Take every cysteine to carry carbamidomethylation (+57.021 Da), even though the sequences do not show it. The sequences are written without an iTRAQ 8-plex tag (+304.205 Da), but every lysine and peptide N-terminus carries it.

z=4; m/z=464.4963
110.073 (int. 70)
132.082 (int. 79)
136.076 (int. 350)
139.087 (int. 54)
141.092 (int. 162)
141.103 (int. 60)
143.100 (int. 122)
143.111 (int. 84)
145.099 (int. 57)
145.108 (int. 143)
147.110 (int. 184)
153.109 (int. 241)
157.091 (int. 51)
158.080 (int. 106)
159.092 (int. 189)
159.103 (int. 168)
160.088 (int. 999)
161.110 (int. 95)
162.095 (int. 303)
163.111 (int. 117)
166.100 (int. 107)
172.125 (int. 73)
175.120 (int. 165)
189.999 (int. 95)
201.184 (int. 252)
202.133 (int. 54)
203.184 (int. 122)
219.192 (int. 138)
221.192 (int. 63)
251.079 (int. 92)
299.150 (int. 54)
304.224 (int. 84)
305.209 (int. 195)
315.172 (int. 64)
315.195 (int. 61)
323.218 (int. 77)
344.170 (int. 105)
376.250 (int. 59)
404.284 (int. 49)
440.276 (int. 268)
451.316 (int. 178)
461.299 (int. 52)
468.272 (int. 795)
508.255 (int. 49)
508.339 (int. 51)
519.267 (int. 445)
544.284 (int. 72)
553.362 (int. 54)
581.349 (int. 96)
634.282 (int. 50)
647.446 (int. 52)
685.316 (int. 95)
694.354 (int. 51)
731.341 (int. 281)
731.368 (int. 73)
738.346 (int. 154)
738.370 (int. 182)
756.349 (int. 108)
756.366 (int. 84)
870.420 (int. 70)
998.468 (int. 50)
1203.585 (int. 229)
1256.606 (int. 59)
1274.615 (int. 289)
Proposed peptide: YIASTQRPDGTWR (confident, 99%)
Formula: C75[13C]7H127N24[15N]O24 | Theoretical neutral mass: 1853.9691 Da | Intensity explained: 40% | Backbone bonds with an ion: 8 of 12 | Protein: Partner of Y14 and mago (Pym1, Q8CHP5) | Observed mass: 1853.956 Da | Stretches of unproven order: S4-T5, Q6-R7, G10-W12
Fragment assignments: imm(Y) = 136.08, imm(W) = 159.09, y1+ = 175.12, intact tag = 305.21, y2-NH3+ = 344.17, a1+ = 440.28, b1+ = 468.27, y8++ = 508.26, y4+ = 519.27, a2+ = 553.36, b2+ = 581.35, y5+ = 634.28, y12++ = 694.35, y6+ = 731.34, y7-NH3+ = 870.42, y8-NH3+ = 998.47, y10+ = 1203.59, y11-H2O+ = 1256.61, y11+ = 1274.62

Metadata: Sample: Mus musculus. Conditions of this sample: material: cultured fibroblast cells; time: 24 h treatment; medium: DMEM with 10% fetal bovine serum; mixed in run: normal NIH-3T3 and Ras-transformed NIH-3T3 cells treated with vehicle (DMSO), geldanamycin, PU-H71 or pochoxime A. Protease used: trypsin. The peptides were measured on TripleTOF 5600.